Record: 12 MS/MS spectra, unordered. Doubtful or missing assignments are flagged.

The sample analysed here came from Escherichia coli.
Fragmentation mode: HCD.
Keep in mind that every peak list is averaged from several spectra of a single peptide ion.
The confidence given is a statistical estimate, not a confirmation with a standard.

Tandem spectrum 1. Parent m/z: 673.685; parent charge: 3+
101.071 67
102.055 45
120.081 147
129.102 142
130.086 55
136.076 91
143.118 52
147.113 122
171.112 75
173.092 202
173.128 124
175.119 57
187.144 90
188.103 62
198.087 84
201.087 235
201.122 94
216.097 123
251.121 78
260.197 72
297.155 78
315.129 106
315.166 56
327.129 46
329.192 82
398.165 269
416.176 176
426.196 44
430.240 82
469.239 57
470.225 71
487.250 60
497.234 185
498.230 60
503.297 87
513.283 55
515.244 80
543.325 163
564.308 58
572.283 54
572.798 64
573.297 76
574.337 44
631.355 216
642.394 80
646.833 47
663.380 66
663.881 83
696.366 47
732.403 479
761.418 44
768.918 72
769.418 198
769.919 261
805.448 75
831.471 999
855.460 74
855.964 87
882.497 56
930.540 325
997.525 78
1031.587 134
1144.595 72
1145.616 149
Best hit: VATLQDIKDN[Deamidated]DYVLTPGR
Match confidence: toss-up
Also possible: VATLQ[Deamidated]DIKDNDYVLTPGR - long shot
Too few site-determining ions to place the modification firmly.
Labelled peaks (first sequence):
101.071 67 imm Q
102.055 45 ?
120.081 147 ?
129.102 142 ?
130.086 55 ?
136.076 91 imm Y
143.118 52 a(2)
147.113 122 ?
171.112 75 b(2)
173.092 202 ?
173.128 124 ?
175.119 57 y(1)
187.144 90 ?
188.103 62 ?
198.087 84 ?
201.087 235 ?
201.122 94 ?
216.097 123 ?
251.121 78 ?
260.197 72 ?
297.155 78 ?
315.129 106 ?
315.166 56 ?
327.129 46 ?
329.192 82 y(3)
398.165 269 ?
416.176 176 ?
426.196 44 ?
430.240 82 y(4)
469.239 57 ?
470.225 71 ?
487.250 60 ?
497.234 185 ?
498.230 60 ?
503.297 87 ?
513.283 55 ?
515.244 80 ?
543.325 163 y(5)
564.308 58 ?
572.283 54 ?
572.798 64 ?
573.297 76 ?
574.337 44 ?
631.355 216 ?
642.394 80 y(6)
646.833 47 ?
663.380 66 ?
663.881 83 ?
696.366 47 y(12)++
732.403 479 ?
761.418 44 ?
768.918 72 ?
769.418 198 ?
769.919 261 ?
805.448 75 y(7)
831.471 999 ?
855.460 74 ?
855.964 87 ?
882.497 56 ?
930.540 325 ?
997.525 78 ?
1031.587 134 ?
1144.595 72 ?
1145.616 149 ?

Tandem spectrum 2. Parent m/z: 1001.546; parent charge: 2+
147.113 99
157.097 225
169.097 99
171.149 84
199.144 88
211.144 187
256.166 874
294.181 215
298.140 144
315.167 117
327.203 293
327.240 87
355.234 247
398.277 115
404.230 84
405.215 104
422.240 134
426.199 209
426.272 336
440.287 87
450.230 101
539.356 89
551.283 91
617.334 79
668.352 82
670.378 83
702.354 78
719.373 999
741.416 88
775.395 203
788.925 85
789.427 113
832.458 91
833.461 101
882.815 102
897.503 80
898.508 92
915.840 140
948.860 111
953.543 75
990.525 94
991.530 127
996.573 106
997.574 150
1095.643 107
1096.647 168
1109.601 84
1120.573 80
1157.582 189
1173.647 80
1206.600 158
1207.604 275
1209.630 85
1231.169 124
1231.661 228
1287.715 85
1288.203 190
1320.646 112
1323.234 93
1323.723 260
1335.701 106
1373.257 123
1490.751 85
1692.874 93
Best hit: VLVDAGLKSESAIPAEQFK
Match confidence: very likely
Also possible: none found
Labelled peaks:
147.113 99 y(1)
157.097 225 ?
169.097 99 ?
171.149 84 ?
199.144 88 ?
211.144 187 ?
256.166 874 ?
294.181 215 y(2)
298.140 144 internal PAE
315.167 117 ?
327.203 293 ?
327.240 87 ?
355.234 247 ?
398.277 115 ?
404.230 84 y(3)-H2O
405.215 104 y(3)-NH3
422.240 134 y(3)
426.199 209 internal PAEQ
426.272 336 ?
440.287 87 ?
450.230 101 ?
539.356 89 ?
551.283 91 y(4)
617.334 79 ?
668.352 82 ?
670.378 83 ?
702.354 78 ?
719.373 999 y(6)
741.416 88 ?
775.395 203 ?
788.925 85 ?
789.427 113 ?
832.458 91 y(7)
833.461 101 ?
882.815 102 ?
897.503 80 ?
898.508 92 ?
915.840 140 ?
948.860 111 ?
953.543 75 ?
990.525 94 y(9)
991.530 127 ?
996.573 106 ?
997.574 150 ?
1095.643 107 ?
1096.647 168 ?
1109.601 84 ?
1120.573 80 ?
1157.582 189 ?
1173.647 80 ?
1206.600 158 y(11)
1207.604 275 ?
1209.630 85 ?
1231.169 124 ?
1231.661 228 ?
1287.715 85 ?
1288.203 190 ?
1320.646 112 ?
1323.234 93 ?
1323.723 260 ?
1335.701 106 ?
1373.257 123 ?
1490.751 85 ?
1692.874 93 ?

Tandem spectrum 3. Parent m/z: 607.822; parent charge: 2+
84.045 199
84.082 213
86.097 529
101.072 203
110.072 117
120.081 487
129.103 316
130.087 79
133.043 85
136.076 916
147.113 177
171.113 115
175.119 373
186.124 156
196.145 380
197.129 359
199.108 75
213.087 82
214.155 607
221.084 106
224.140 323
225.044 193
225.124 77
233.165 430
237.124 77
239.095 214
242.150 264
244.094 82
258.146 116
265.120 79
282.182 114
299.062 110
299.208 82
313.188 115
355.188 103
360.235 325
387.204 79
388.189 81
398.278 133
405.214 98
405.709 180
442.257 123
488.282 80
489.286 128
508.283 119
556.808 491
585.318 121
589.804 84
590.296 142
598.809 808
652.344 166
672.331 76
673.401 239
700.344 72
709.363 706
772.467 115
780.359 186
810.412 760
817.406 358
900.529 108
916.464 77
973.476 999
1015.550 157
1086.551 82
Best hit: QIRPLSDEEK
Match confidence: very likely
Also possible: none found
Labelled peaks:
84.045 199 imm E-H2O
84.082 213 imm K-NH3
86.097 529 imm L/I
101.072 203 a(1)
110.072 117 ?
120.081 487 ?
129.103 316 y(1)-H2O
130.087 79 y(1)-NH3
133.043 85 ?
136.076 916 ?
147.113 177 y(1)
171.113 115 ?
175.119 373 ?
186.124 156 ?
196.145 380 ?
197.129 359 ?
199.108 75 ?
213.087 82 ?
214.155 607 a(2)
221.084 106 ?
224.140 323 b(2)-H2O
225.044 193 ?
225.124 77 b(2)-NH3
233.165 430 ?
237.124 77 ?
239.095 214 ?
242.150 264 b(2)
244.094 82 ?
258.146 116 y(2)-H2O
265.120 79 ?
282.182 114 ?
299.062 110 ?
299.208 82 ?
313.188 115 ?
355.188 103 ?
360.235 325 ?
387.204 79 ?
388.189 81 ?
398.278 133 ?
405.214 98 y(3)
405.709 180 ?
442.257 123 ?
488.282 80 ?
489.286 128 ?
508.283 119 ?
556.808 491 ?
585.318 121 ?
589.804 84 ?
590.296 142 ?
598.809 808 parent-H2O++
652.344 166 ?
672.331 76 ?
673.401 239 ?
700.344 72 ?
709.363 706 ?
772.467 115 ?
780.359 186 ?
810.412 760 ?
817.406 358 y(7)
900.529 108 ?
916.464 77 ?
973.476 999 y(8)
1015.550 157 ?
1086.551 82 y(9)

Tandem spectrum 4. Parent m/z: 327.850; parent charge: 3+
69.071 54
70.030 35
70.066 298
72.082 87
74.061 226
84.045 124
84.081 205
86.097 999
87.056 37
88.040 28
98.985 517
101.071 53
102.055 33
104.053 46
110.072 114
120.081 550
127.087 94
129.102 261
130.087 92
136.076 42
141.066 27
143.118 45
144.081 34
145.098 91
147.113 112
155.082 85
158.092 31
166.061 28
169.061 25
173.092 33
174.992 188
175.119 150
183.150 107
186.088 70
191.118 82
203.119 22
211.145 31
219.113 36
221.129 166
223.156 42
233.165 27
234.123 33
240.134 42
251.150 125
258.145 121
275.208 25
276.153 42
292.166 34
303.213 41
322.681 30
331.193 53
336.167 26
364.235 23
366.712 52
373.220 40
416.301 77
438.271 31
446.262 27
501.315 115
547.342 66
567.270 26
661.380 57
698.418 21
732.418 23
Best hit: LHIGDGLEK
Match confidence: near certain
Also possible: none found
Labelled peaks:
69.071 54 ?
70.030 35 ?
70.066 298 ?
72.082 87 ?
74.061 226 y(1)++
84.045 124 imm E-H2O
84.081 205 imm K-NH3
86.097 999 imm L/I
87.056 37 ?
88.040 28 imm D
98.985 517 ?
101.071 53 ?
102.055 33 imm E
104.053 46 ?
110.072 114 imm H
120.081 550 ?
127.087 94 ?
129.102 261 y(1)-H2O
130.087 92 y(1)-NH3
136.076 42 ?
141.066 27 ?
143.118 45 ?
144.081 34 ?
145.098 91 ?
147.113 112 y(1)
155.082 85 ?
158.092 31 ?
166.061 28 ?
169.061 25 ?
173.092 33 ?
174.992 188 ?
175.119 150 ?
183.150 107 ?
186.088 70 ?
191.118 82 ?
203.119 22 ?
211.145 31 ?
219.113 36 ?
221.129 166 ?
223.156 42 a(2)
233.165 27 ?
234.123 33 ?
240.134 42 ?
251.150 125 b(2)
258.145 121 y(2)-H2O
275.208 25 ?
276.153 42 y(2)
292.166 34 ?
303.213 41 ?
322.681 30 ?
331.193 53 ?
336.167 26 ?
364.235 23 b(3)
366.712 52 ?
373.220 40 ?
416.301 77 ?
438.271 31 ?
446.262 27 y(4)
501.315 115 ?
547.342 66 ?
567.270 26 ?
661.380 57 ?
698.418 21 ?
732.418 23 ?

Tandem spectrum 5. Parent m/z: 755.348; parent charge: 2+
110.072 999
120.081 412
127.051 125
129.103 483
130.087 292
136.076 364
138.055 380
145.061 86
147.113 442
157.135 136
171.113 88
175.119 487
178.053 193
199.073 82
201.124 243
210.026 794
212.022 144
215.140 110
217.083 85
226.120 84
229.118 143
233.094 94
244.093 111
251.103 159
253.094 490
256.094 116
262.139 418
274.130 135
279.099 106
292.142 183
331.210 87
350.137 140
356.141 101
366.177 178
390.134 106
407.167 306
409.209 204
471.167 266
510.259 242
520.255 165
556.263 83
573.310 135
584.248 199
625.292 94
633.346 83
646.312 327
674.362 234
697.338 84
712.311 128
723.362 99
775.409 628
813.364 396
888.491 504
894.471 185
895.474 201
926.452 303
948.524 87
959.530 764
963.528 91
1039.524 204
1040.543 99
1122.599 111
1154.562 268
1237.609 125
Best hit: AM[Oxidation]HDIITSDTFDK
Match confidence: near certain
Also possible: none found
Labelled peaks:
110.072 999 imm H
120.081 412 imm F
127.051 125 ?
129.103 483 y(1)-H2O
130.087 292 y(1)-NH3
136.076 364 ?
138.055 380 ?
145.061 86 ?
147.113 442 y(1)
157.135 136 ?
171.113 88 ?
175.119 487 ?
178.053 193 ?
199.073 82 ?
201.124 243 ?
210.026 794 ?
212.022 144 ?
215.140 110 ?
217.083 85 ?
226.120 84 ?
229.118 143 ?
233.094 94 ?
244.093 111 ?
251.103 159 ?
253.094 490 ?
256.094 116 ?
262.139 418 y(2)
274.130 135 ?
279.099 106 ?
292.142 183 b(3)-CH4SO
331.210 87 ?
350.137 140 ?
356.141 101 b(3)
366.177 178 internal HDI
390.134 106 ?
407.167 306 b(4)-CH4SO
409.209 204 y(3)
471.167 266 b(4)
510.259 242 y(4)
520.255 165 b(5)-CH4SO
556.263 83 a(5)
573.310 135 ?
584.248 199 b(5)
625.292 94 y(5)
633.346 83 b(6)-CH4SO
646.312 327 y(11)++
674.362 234 ?
697.338 84 b(6)
712.311 128 y(6)
723.362 99 ?
775.409 628 ?
813.364 396 y(7)
888.491 504 ?
894.471 185 ?
895.474 201 ?
926.452 303 y(8)
948.524 87 ?
959.530 764 ?
963.528 91 ?
1039.524 204 y(9)
1040.543 99 y(9) isotope
1122.599 111 ?
1154.562 268 y(10)
1237.609 125 ?

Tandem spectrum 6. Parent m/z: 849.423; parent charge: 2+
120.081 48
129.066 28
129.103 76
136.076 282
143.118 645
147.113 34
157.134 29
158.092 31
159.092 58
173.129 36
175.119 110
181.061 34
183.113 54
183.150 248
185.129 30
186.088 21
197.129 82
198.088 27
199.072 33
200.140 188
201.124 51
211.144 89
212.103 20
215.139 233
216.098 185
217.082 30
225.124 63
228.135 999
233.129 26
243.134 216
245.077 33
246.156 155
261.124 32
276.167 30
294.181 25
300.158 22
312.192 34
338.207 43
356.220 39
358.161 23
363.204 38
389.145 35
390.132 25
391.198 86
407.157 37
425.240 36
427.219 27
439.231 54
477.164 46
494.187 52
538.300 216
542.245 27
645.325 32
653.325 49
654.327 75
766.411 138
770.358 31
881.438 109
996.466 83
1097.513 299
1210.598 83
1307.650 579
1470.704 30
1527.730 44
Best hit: [Carbamidomethyl]-LGYPITDDLDVYTR
Match confidence: near certain
Also possible: none found
Labelled peaks:
120.081 48 ?
129.066 28 ?
129.103 76 ?
136.076 282 imm Y
143.118 645 a(1)
147.113 34 ?
157.134 29 ?
158.092 31 y(1)-NH3
159.092 58 ?
173.129 36 ?
175.119 110 y(1)
181.061 34 ?
183.113 54 ?
183.150 248 internal PI-CO
185.129 30 ?
186.088 21 ?
197.129 82 internal IT-H2O
198.088 27 ?
199.072 33 internal TD-H2O
200.140 188 a(2)
201.124 51 ?
211.144 89 internal PI
212.103 20 ?
215.139 233 internal IT
216.098 185 ?
217.082 30 internal TD
225.124 63 ?
228.135 999 b(2)
233.129 26 internal YP-CO
243.134 216 ?
245.077 33 ?
246.156 155 ?
261.124 32 internal YP
276.167 30 y(2)
294.181 25 internal PIT-H2O
300.158 22 ?
312.192 34 internal PIT
338.207 43 ?
356.220 39 ?
358.161 23 ?
363.204 38 a(3)
389.145 35 ?
390.132 25 ?
391.198 86 b(3)
407.157 37 ?
425.240 36 ?
427.219 27 internal PITD
439.231 54 y(3)
477.164 46 ?
494.187 52 ?
538.300 216 y(4)
542.245 27 internal PITDD
645.325 32 y(11)-H2O++
653.325 49 y(5)
654.327 75 y(11)++
766.411 138 y(6)
770.358 31 ?
881.438 109 y(7)
996.466 83 y(8)
1097.513 299 y(9)
1210.598 83 y(10)
1307.650 579 y(11)
1470.704 30 y(12)
1527.730 44 y(13)

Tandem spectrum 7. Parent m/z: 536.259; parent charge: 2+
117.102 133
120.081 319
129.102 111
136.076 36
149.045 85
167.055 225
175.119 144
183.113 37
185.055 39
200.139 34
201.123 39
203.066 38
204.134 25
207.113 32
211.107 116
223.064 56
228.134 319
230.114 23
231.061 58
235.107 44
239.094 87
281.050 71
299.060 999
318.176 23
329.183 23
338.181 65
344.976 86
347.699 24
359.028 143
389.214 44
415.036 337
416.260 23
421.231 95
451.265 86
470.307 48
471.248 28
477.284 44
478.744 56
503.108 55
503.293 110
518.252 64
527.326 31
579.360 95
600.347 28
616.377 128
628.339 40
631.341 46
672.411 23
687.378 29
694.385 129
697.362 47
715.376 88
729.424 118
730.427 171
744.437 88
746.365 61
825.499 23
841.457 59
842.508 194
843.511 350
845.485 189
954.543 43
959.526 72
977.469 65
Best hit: DDFDKIYR
Match confidence: near certain
Also possible: none found
Labelled peaks:
117.102 133 ?
120.081 319 imm F
129.102 111 ?
136.076 36 imm Y
149.045 85 ?
167.055 225 ?
175.119 144 y(1)
183.113 37 ?
185.055 39 ?
200.139 34 ?
201.123 39 ?
203.066 38 a(2)
204.134 25 ?
207.113 32 ?
211.107 116 ?
223.064 56 ?
228.134 319 ?
230.114 23 ?
231.061 58 b(2)
235.107 44 ?
239.094 87 ?
281.050 71 ?
299.060 999 ?
318.176 23 ?
329.183 23 ?
338.181 65 y(2)
344.976 86 ?
347.699 24 y(5)++
359.028 143 ?
389.214 44 ?
415.036 337 ?
416.260 23 ?
421.231 95 y(6)++
451.265 86 y(3)
470.307 48 ?
471.248 28 ?
477.284 44 ?
478.744 56 y(7)++
503.108 55 ?
503.293 110 ?
518.252 64 ?
527.326 31 ?
579.360 95 y(4)
600.347 28 ?
616.377 128 ?
628.339 40 ?
631.341 46 ?
672.411 23 ?
687.378 29 ?
694.385 129 y(5)
697.362 47 ?
715.376 88 ?
729.424 118 ?
730.427 171 ?
744.437 88 ?
746.365 61 ?
825.499 23 ?
841.457 59 y(6)
842.508 194 ?
843.511 350 ?
845.485 189 ?
954.543 43 ?
959.526 72 ?
977.469 65 ?

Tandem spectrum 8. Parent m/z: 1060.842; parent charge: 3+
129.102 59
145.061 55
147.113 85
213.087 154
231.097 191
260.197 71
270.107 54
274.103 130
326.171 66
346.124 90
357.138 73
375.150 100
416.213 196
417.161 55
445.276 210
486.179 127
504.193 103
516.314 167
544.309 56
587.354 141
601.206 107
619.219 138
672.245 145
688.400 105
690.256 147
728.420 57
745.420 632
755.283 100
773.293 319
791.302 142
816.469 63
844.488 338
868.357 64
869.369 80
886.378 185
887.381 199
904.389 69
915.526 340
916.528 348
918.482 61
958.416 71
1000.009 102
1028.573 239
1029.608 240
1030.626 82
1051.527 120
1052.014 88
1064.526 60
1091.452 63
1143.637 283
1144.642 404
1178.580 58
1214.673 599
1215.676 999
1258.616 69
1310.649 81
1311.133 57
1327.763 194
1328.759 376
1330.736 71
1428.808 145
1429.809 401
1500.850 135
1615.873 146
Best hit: ETISETYDLEYGTDQ[Deamidated]LEIHVDAIKPGDK
Match confidence: toss-up
Also possible: none found
Labelled peaks:
129.102 59 y(1)-H2O
145.061 55 ?
147.113 85 y(1)
213.087 154 b(2)-H2O
231.097 191 b(2)
260.197 71 ?
270.107 54 ?
274.103 130 ?
326.171 66 b(3)-H2O
346.124 90 ?
357.138 73 ?
375.150 100 ?
416.213 196 y(4)
417.161 55 ?
445.276 210 ?
486.179 127 ?
504.193 103 ?
516.314 167 ?
544.309 56 y(5)
587.354 141 ?
601.206 107 ?
619.219 138 ?
672.245 145 ?
688.400 105 ?
690.256 147 ?
728.420 57 ?
745.420 632 ?
755.283 100 ?
773.293 319 ?
791.302 142 ?
816.469 63 ?
844.488 338 ?
868.357 64 ?
869.369 80 ?
886.378 185 ?
887.381 199 ?
904.389 69 ?
915.526 340 ?
916.528 348 ?
918.482 61 ?
958.416 71 ?
1000.009 102 ?
1028.573 239 ?
1029.608 240 ?
1030.626 82 ?
1051.527 120 ?
1052.014 88 ?
1064.526 60 ?
1091.452 63 ?
1143.637 283 ?
1144.642 404 ?
1178.580 58 ?
1214.673 599 ?
1215.676 999 ?
1258.616 69 ?
1310.649 81 ?
1311.133 57 y(23)++
1327.763 194 ?
1328.759 376 ?
1330.736 71 ?
1428.808 145 ?
1429.809 401 ?
1500.850 135 ?
1615.873 146 ?

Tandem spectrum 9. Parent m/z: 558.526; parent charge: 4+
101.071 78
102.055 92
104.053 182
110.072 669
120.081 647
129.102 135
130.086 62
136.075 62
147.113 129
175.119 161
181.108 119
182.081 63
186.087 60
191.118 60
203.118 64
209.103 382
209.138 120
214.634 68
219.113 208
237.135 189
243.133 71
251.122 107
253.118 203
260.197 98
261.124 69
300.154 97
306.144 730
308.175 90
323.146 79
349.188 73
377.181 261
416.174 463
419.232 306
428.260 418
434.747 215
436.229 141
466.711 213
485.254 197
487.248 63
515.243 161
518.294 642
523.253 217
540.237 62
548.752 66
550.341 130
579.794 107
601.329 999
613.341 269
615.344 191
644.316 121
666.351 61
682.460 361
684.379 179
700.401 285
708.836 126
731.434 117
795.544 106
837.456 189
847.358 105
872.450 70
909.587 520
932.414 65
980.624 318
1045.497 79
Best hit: MHHAQQQALLEEMAGQPGVR
Match confidence: very likely
Also possible: none found
Labelled peaks:
101.071 78 imm Q
102.055 92 imm E
104.053 182 imm M
110.072 669 imm H
120.081 647 ?
129.102 135 ?
130.086 62 ?
136.075 62 ?
147.113 129 ?
175.119 161 y(1)
181.108 119 ?
182.081 63 ?
186.087 60 ?
191.118 60 ?
203.118 64 ?
209.103 382 ?
209.138 120 ?
214.634 68 y(4)++
219.113 208 ?
237.135 189 ?
243.133 71 ?
251.122 107 ?
253.118 203 ?
260.197 98 ?
261.124 69 ?
300.154 97 ?
306.144 730 ?
308.175 90 ?
323.146 79 ?
349.188 73 ?
377.181 261 ?
416.174 463 ?
419.232 306 ?
428.260 418 y(4)
434.747 215 ?
436.229 141 ?
466.711 213 b(8)++
485.254 197 internal LLEE
487.248 63 ?
515.243 161 ?
518.294 642 ?
523.253 217 b(9)++
540.237 62 ?
548.752 66 ?
550.341 130 ?
579.794 107 b(10)++
601.329 999 ?
613.341 269 y(6)
615.344 191 ?
644.316 121 b(11)++
666.351 61 ?
682.460 361 ?
684.379 179 y(7)
700.401 285 ?
708.836 126 b(12)++
731.434 117 ?
795.544 106 ?
837.456 189 ?
847.358 105 ?
872.450 70 ?
909.587 520 ?
932.414 65 b(8)
980.624 318 ?
1045.497 79 b(9)

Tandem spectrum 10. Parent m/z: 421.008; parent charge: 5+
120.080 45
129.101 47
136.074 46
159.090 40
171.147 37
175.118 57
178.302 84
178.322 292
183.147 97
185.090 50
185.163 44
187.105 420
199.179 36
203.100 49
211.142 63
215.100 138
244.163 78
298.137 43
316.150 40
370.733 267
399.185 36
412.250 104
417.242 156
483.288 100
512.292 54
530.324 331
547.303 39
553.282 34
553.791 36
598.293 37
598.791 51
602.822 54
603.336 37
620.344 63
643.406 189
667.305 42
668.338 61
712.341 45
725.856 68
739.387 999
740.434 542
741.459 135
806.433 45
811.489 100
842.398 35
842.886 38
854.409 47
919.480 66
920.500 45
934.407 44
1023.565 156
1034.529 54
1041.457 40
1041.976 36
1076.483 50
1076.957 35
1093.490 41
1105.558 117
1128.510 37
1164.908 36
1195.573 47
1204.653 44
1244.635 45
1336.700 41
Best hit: DVTTGDTLC[Carbamidomethyl]DPDAPIILER
Match confidence: near certain
Also possible: none found
Labelled peaks:
120.080 45 ?
129.101 47 ?
136.074 46 ?
159.090 40 ?
171.147 37 ?
175.118 57 y(1)
178.302 84 ?
178.322 292 ?
183.147 97 ?
185.090 50 ?
185.163 44 ?
187.105 420 a(2)
199.179 36 ?
203.100 49 ?
211.142 63 ?
215.100 138 b(2)
244.163 78 ?
298.137 43 b(3)-H2O
316.150 40 b(3)
370.733 267 y(6)++
399.185 36 b(4)-H2O
412.250 104 ?
417.242 156 y(3)
483.288 100 ?
512.292 54 y(9)++
530.324 331 y(4)
547.303 39 ?
553.282 34 ?
553.791 36 ?
598.293 37 ?
598.791 51 ?
602.822 54 ?
603.336 37 ?
620.344 63 ?
643.406 189 y(5)
667.305 42 ?
668.338 61 ?
712.341 45 ?
725.856 68 ?
739.387 999 ?
740.434 542 y(6)
741.459 135 ?
806.433 45 ?
811.489 100 y(7)
842.398 35 ?
842.886 38 y(15)++
854.409 47 ?
919.480 66 ?
920.500 45 ?
934.407 44 ?
1023.565 156 y(9)
1034.529 54 ?
1041.457 40 ?
1041.976 36 ?
1076.483 50 ?
1076.957 35 ?
1093.490 41 ?
1105.558 117 ?
1128.510 37 ?
1164.908 36 ?
1195.573 47 ?
1204.653 44 ?
1244.635 45 ?
1336.700 41 ?

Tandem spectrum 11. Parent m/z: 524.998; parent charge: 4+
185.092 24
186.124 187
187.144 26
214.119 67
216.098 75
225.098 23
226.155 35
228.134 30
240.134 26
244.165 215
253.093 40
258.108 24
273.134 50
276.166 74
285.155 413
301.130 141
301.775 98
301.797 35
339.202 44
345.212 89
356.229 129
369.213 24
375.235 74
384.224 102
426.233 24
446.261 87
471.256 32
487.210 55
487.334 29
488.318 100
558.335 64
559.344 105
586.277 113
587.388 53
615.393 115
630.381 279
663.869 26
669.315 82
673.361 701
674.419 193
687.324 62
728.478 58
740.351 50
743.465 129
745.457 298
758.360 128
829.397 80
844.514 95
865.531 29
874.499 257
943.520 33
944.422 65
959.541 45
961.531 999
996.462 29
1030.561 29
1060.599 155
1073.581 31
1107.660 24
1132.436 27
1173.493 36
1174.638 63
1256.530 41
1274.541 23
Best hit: HYWVTAADNDT[Phospho]LAITTPK
Match confidence: near certain
Also possible: none found
Labelled peaks:
185.092 24 ?
186.124 187 ?
187.144 26 ?
214.119 67 ?
216.098 75 ?
225.098 23 ?
226.155 35 y(2)-H2O
228.134 30 ?
240.134 26 ?
244.165 215 y(2)
253.093 40 ?
258.108 24 internal AAD
273.134 50 a(2)
276.166 74 ?
285.155 413 ?
301.130 141 b(2)
301.775 98 ?
301.797 35 ?
339.202 44 ?
345.212 89 y(3)
356.229 129 ?
369.213 24 ?
375.235 74 ?
384.224 102 ?
426.233 24 ?
446.261 87 y(4)
471.256 32 ?
487.210 55 b(3)
487.334 29 ?
488.318 100 ?
558.335 64 ?
559.344 105 y(5)
586.277 113 b(4)
587.388 53 ?
615.393 115 ?
630.381 279 y(6)
663.869 26 ?
669.315 82 b(5)-H2O
673.361 701 ?
674.419 193 ?
687.324 62 b(5)
728.478 58 ?
740.351 50 b(6)-H2O
743.465 129 y(7)
745.457 298 ?
758.360 128 b(6)
829.397 80 b(7)
844.514 95 ?
865.531 29 ?
874.499 257 ?
943.520 33 ?
944.422 65 b(8)
959.541 45 ?
961.531 999 ?
996.462 29 ?
1030.561 29 ?
1060.599 155 ?
1073.581 31 ?
1107.660 24 ?
1132.436 27 ?
1173.493 36 b(10)
1174.638 63 ?
1256.530 41 b(11)-H3PO4
1274.541 23 ?

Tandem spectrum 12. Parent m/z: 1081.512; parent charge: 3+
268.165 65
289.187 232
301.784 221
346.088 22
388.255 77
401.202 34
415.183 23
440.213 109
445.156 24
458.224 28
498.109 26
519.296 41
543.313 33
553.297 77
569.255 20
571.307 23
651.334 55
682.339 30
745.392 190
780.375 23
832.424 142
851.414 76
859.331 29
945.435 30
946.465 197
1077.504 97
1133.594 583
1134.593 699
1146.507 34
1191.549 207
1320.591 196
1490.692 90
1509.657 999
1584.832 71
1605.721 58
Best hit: AYGST[Phospho]NPINVVRATIDGLENMNSPEMVAAK
Match confidence: long shot
Also possible: AYGS[Phospho]TNPINVVRATIDGLENMNSPEMVAAK - long shot; AY[Phospho]GSTNPINVVRATIDGLENMNSPEMVAAK - long shot; AYGSTNPINVVRAT[Phospho]IDGLENMNSPEMVAAK - long shot
Too few site-determining ions to place the modification firmly.
Labelled peaks (first sequence):
268.165 65 ?
289.187 232 y(3)
301.784 221 ?
346.088 22 ?
388.255 77 y(4)
401.202 34 internal ATID
415.183 23 internal DGLE
440.213 109 ?
445.156 24 ?
458.224 28 ?
498.109 26 ?
519.296 41 y(5)
543.313 33 ?
553.297 77 ?
569.255 20 ?
571.307 23 ?
651.334 55 ?
682.339 30 ?
745.392 190 y(7)
780.375 23 ?
832.424 142 y(8)
851.414 76 ?
859.331 29 ?
945.435 30 ?
946.465 197 y(9)
1077.504 97 y(10)
1133.594 583 ?
1134.593 699 ?
1146.507 34 ?
1191.549 207 y(11)
1320.591 196 y(12)
1490.692 90 y(14)
1509.657 999 ?
1584.832 71 ?
1605.721 58 y(15)